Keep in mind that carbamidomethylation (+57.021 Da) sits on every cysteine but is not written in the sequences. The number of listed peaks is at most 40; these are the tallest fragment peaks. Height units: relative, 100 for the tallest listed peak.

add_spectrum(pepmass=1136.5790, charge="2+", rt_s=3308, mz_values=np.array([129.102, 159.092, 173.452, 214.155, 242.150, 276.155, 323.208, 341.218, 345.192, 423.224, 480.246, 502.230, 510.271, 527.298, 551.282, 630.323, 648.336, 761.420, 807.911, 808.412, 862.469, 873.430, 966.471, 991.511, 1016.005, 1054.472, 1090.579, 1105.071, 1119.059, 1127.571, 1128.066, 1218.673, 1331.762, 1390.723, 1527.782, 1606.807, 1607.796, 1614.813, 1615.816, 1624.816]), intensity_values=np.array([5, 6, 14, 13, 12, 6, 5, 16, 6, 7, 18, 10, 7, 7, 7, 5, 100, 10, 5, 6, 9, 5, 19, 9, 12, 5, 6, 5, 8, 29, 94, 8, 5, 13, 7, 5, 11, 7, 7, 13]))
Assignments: 276.155 = y(2)+; 423.224 = y(3)+; 480.246 = y(4)+; 551.282 = y(5)+; 648.336 = y(6)+; 761.420 = y(7)+; 862.469 = y(8)+; 991.511 = y(9)+; 1090.579 = y(10)+; 1218.673 = y(11)+; 1390.723 = y(13)+; 1527.782 = y(14)+; 1614.813 = y(15)+; 807.911 = y(15)++; 873.430 = y(16)++; 966.471 = y(17)++; 1016.005 = y(18)++; 242.150 = b(2)+; 341.218 = b(3)+; 527.298 = b(4)+; 1054.472 = b(9)+; 1624.816 = b(14)+; 129.102 = y(1)-H2O+; 630.323 = y(6)-H2O+; 323.208 = b(3)-H2O+; 510.271 = b(4)-NH3+; 1606.807 = b(14)-H2O+; 1607.796 = b(14)-NH3+; 214.155 = a(2)+; 1127.571 = precursor-H2O++; 1128.066 = precursor-NH3++; 502.230 = internal PAGFE; 159.092 = W immonium; 808.412 = y(15)++ isotope; 1615.816 = y(15)+ isotope
Leading candidate: QIVWMSHGDKVETLPAGFEK - 0.99
Chemical formula: C103H158N26O30S
Theoretical neutral mass: 2271.1358 Da
Mass error: +3.4 ppm
Share of listed intensity explained: 93%
Bond coverage: 16 of 19
Protein: GMP synthase [glutamine-hydrolyzing] (guaA, A0AA86AM51)
Taxon: Sulfurospirillum multivorans
Precursor neutral mass: 2271.143 Da

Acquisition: The study covers Sulfurospirillum multivorans and Sulfurospirillum cavolei NBRC 109482. Conditions of this sample: material: cells; extract: crude extract, short SDS gel cleanup. Proteolysis was carried out with trypsin. MS2 spectra: HCD, acquired on Orbitrap Fusion.